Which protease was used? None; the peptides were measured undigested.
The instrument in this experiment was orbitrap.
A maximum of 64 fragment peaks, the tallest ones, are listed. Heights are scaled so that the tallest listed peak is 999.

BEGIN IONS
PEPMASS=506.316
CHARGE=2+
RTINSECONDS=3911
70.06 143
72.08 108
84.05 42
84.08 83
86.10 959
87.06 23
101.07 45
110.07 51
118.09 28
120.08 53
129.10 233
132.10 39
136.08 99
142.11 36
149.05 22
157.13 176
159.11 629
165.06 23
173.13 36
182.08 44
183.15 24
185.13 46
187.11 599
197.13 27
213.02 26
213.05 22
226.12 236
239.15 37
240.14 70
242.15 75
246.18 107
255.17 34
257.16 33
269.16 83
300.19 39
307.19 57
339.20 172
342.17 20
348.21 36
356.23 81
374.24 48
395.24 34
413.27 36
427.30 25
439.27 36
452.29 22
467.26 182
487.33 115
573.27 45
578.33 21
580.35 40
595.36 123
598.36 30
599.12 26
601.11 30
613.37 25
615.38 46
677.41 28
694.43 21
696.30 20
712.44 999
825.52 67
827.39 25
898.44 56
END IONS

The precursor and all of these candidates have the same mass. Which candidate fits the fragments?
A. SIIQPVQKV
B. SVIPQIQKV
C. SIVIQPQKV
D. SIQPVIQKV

Best fit: B
b and y ions that find a matching peak: 3 for A, 10 for B, 5 for C and 4 for D.

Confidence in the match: 99%
Peak identities:
y6	712.44
imm L/I	86.10
a2	159.11
b2	187.11
internal PQ	226.12
internal PQIQ	467.26
internal IPQ	339.20
imm P	70.06
internal PQIQK	595.36
y4	487.33
imm V	72.08
y2	246.18
imm K-NH3	84.08
y3-H2O	356.23
internal QI	242.15
y7	825.52
y3	374.24
y5	615.38
imm Q	101.07
imm Q-NH3	84.05
b3	300.19
y7²⁺	413.27
y6-NH3²⁺	348.21
internal QK	257.16
y5-NH3	598.36
y1	118.09
internal IPQI	452.29